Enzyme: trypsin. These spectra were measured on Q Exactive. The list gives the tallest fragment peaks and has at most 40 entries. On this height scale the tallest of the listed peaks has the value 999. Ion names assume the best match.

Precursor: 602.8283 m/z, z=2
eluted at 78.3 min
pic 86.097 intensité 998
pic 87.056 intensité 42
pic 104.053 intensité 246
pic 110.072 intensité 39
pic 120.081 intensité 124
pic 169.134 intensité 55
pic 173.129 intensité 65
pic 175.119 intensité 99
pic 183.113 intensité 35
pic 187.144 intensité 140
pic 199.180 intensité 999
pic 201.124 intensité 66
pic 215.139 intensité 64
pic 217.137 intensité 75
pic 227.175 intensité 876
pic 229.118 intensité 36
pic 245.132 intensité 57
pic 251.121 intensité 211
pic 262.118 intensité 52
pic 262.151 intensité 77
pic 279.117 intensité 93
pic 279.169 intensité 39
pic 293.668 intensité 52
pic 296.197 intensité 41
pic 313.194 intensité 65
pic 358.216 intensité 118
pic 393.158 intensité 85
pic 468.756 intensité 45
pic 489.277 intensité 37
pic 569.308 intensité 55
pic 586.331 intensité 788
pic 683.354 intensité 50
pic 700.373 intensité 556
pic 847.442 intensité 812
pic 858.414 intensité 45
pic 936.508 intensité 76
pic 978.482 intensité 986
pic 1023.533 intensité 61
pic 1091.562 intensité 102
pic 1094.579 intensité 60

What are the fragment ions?
175.12 is y1; 262.15 is y2; 489.28 is y4; 586.33 is y5; 293.67 is y5^2; 700.37 is y6; 847.44 is y7; 978.48 is y8; 1091.56 is y9; 227.18 is b2; 358.22 is b3; 569.31 is y5-NH3; 683.35 is y6-NH3; 199.18 is a2; 173.13 is int(LS-CO); 183.11 is int(LS-H2O); 201.12 is int(LS); 217.14 is int(LM-CO); 245.13 is int(LM); 251.12 is int(MF-CO); 262.12 is int(FN); 279.12 is int(MF); 393.16 is int(MFN); 86.10 is imm L/I; 87.06 is imm N; 104.05 is imm M; 120.08 is imm F

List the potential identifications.
LLMFNPNLSR
Estimated confidence: 99%

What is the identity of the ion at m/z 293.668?
m/z 293.668, ion y5^2, the last 5 residues (PNLSR), charge 2+.